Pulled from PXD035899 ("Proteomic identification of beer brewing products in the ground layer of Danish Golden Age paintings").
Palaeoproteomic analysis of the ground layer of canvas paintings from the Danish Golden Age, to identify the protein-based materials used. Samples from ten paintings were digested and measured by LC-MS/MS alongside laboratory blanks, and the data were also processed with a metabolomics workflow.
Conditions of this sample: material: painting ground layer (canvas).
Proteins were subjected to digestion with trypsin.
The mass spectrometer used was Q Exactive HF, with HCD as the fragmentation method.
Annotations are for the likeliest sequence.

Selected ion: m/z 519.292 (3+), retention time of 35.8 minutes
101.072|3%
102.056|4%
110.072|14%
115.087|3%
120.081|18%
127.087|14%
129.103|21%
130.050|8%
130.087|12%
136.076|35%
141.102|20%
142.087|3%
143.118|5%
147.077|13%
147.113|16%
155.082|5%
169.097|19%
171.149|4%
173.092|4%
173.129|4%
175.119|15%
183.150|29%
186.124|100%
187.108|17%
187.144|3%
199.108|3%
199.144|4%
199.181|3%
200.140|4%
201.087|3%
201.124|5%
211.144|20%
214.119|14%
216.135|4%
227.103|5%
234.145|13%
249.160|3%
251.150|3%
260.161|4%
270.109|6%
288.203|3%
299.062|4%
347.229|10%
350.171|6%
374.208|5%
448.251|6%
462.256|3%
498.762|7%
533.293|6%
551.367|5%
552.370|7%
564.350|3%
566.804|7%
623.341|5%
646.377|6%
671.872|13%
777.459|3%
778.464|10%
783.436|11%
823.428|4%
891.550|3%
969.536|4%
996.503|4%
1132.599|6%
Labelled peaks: 147.113: y1 +K | 234.145: y2 +S | 347.229: y3 +L | 462.256: y4 +D | 533.293: y5 +A | 646.377: y6 +L | 783.436: y7 +H | 969.536: y8 +K[Carboxymethyl] | 1132.599: y9 +Y | 566.804: y9^2 | 623.341: y10^2 +L | 671.872: y11^2 +P | 448.251: y11^3 | 214.119: b2 +NV | 129.103: y1-H2O | 130.087: y1-NH3 | 216.135: y2-H2O | 186.124: a2 | 173.129: internal LS-CO | 183.150: internal PL-CO | 201.124: internal LS | 211.144: internal PL | 251.150: internal HL | 350.171: internal YK[Carboxymethyl] | 374.208: internal PLY | 110.072: immonium H | 136.076: immonium Y
Best match: NVPLYK[Carboxymethyl]HLADLSK - likely, 75%